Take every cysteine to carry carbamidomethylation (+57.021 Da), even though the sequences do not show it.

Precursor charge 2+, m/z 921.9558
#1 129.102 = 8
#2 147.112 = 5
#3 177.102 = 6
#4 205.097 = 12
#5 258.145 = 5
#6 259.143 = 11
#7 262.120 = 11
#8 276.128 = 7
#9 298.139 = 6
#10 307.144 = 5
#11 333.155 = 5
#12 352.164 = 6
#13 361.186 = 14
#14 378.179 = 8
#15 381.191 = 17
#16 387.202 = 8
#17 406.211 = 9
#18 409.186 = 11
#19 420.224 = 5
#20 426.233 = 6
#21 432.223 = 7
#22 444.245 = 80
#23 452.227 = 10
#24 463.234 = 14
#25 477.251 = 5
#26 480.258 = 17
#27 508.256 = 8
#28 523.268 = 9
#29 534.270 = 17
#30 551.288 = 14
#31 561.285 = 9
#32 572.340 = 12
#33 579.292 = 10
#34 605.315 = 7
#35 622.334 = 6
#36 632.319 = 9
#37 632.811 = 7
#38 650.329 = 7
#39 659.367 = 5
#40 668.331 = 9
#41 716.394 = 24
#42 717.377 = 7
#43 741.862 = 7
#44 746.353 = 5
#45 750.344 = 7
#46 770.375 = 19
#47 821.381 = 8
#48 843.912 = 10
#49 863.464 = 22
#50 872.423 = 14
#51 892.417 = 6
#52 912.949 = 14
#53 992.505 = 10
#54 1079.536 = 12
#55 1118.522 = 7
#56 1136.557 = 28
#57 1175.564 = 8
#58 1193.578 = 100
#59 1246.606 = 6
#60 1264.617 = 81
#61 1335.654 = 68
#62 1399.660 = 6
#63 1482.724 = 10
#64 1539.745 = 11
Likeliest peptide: VGFGFAAGGSEFGSKPAEK (99%)
PTMs: none
Chemical formula: C84H123N21O26
Precursor error: +1.2 ppm
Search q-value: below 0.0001
Observed mass: 1841.897 Da
Order not fixed by the main ion series: P16-E18
Peaks accounted for: 129.10: a(2) | 147.11: y(1) | 177.10: int(GF-CO) | 205.10: int(GF) | 258.15: y(2)-H2O | 262.12: int(GFG) | 298.14: int(PAE) | 352.16: int(FGF) | 361.19: b(4) | 409.19: int(GFGF) | 420.22: int(FGSK) | 426.23: y(4)-H2O | 444.25: y(4) | 480.26: a(5) | 508.26: b(5) | 561.29: b(6)-H2O | 572.34: y(5) | 579.29: b(6) | 622.33: a(7) | 632.32: b(7)-H2O | 632.81: y(13)^2 | 650.33: b(7) | 659.37: y(6) | 668.33: y(14)^2 | 716.39: y(7) | 741.86: y(15)^2 | 770.38: y(16)^2 | 843.91: y(17)^2 | 863.46: y(8) | 872.42: y(18)^2 | 912.95: precursor-H2O^2 | 992.51: y(9) | 1079.54: y(10) | 1136.56: y(11) | 1175.56: y(12)-H2O | 1193.58: y(12) | 1246.61: y(13)-H2O | 1264.62: y(13) | 1335.65: y(14) | 1399.66: b(15) | 1482.72: y(15) | 1539.75: y(16)

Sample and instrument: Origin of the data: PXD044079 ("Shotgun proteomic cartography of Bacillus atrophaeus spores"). Derived from Bacillus atrophaeus ATCC 9372. Experimental condition: strain: ATCC 9372; material: spores; extract: SDS-PAGE single band, trypsin digest. Digestion was done with trypsin. Measured on Q Exactive HF.